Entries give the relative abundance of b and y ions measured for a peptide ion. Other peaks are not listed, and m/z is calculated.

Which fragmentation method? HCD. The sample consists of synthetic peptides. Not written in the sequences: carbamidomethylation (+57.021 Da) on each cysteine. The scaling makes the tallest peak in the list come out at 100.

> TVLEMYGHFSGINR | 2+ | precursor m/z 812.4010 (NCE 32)
175.119 / 10 [y1]
201.123 / 81 [b2]
289.162 / 8 [y2]
314.207 / 36 [b3]
402.246 / 2 [y3]
415.717 / 12 [y7^2]
443.250 / 52 [b4]
444.228 / 9 [y8^2]
459.267 / 12 [y4]
525.759 / 13 [y9^2]
546.299 / 37 [y5]
574.291 / 12 [b5]
591.280 / 25 [y10^2]
655.801 / 20 [y11^2]
693.368 / 50 [y6]
712.343 / 49 [y12^2]
737.354 / 3 [b6]
761.877 / 6 [y13^2]
794.375 / 3 [b7]
830.427 / 36 [y7]
887.448 / 100 [y8]
931.434 / 5 [b8]
1050.512 / 91 [y9]
1078.503 / 4 [b9]
1165.535 / 1 [b10]
1181.552 / 63 [y10]
1310.595 / 48 [y11]
1335.640 / 2 [b12]
1423.679 / 40 [y12]

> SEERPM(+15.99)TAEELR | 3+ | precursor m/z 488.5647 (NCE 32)
175.119 / 9 [y1]
217.082 / 22 [b2]
251.616 / 2 [b4^2]
288.203 / 29 [y2]
300.143 / 2 [b5^2]
373.661 / 3 [b6^2]
417.246 / 10 [y3]
424.184 / 4 [b7^2]
481.734 / 7 [y8^2]
502.226 / 6 [b4]
546.288 / 29 [y4]
559.785 / 14 [y9^2]
617.325 / 14 [y5]
624.306 / 100 [y10^2]
688.827 / 19 [y11^2]
718.373 / 8 [y6]
746.314 / 2 [b6]
847.361 / 2 [b7]
962.461 / 3 [y8]

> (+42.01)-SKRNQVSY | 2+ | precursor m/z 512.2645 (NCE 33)
182.081 / 75 [y1]
264.648 / 5 [b4^2]
269.113 / 100 [y2]
328.677 / 16 [b5^2]
368.182 / 3 [y3]
378.212 / 29 [b6^2]
414.246 / 8 [b3]
421.728 / 25 [b7^2]
447.743 / 6 [y7^2]
528.289 / 12 [b4]
656.347 / 45 [b5]
755.416 / 53 [b6]
766.384 / 12 [y6]
842.448 / 11 [b7]
894.479 / 2 [y7]

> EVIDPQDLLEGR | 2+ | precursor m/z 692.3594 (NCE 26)
175.119 / 3 [y1]
229.118 / 57 [b2]
232.140 / 10 [y2]
342.202 / 7 [b3]
361.183 / 8 [y3]
457.229 / 14 [b4]
464.248 / 77 [y8^2]
474.267 / 8 [y4]
521.762 / 18 [y9^2]
578.304 / 10 [y10^2]
587.351 / 6 [y5]
702.378 / 10 [y6]
830.437 / 5 [y7]
910.452 / 3 [b8]
927.489 / 100 [y8]
1042.516 / 53 [y9]
1155.600 / 31 [y10]

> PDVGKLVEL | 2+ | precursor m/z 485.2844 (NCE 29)
132.102 / 85 [y1]
213.087 / 100 [b2]
261.145 / 18 [y2]
312.155 / 27 [b3]
360.213 / 5 [y3]
369.177 / 5 [b4]
419.737 / 14 [b8^2]
497.272 / 15 [b5]
601.392 / 5 [y5]
610.356 / 19 [b6]
658.413 / 32 [y6]
709.424 / 30 [b7]
757.482 / 38 [y7]
838.467 / 15 [b8]
872.509 / 30 [y8]

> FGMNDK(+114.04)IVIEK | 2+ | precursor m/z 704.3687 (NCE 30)
147.113 / 67 [y1]
205.097 / 46 [b2]
276.155 / 98 [y2]
336.138 / 13 [b3]
389.239 / 100 [y3]
450.181 / 8 [b4]
479.782 / 11 [y7^2]
488.308 / 78 [y4]
536.803 / 32 [y8^2]
565.208 / 17 [b5]
601.392 / 47 [y5]
602.324 / 64 [y9^2]
630.834 / 47 [y10^2]
807.345 / 19 [b6]
843.530 / 41 [y6]
920.429 / 33 [b7]
958.557 / 60 [y7]
1019.498 / 43 [b8]
1072.600 / 80 [y8]
1132.582 / 19 [b9]
1203.640 / 14 [y9]
1260.662 / 16 [y10]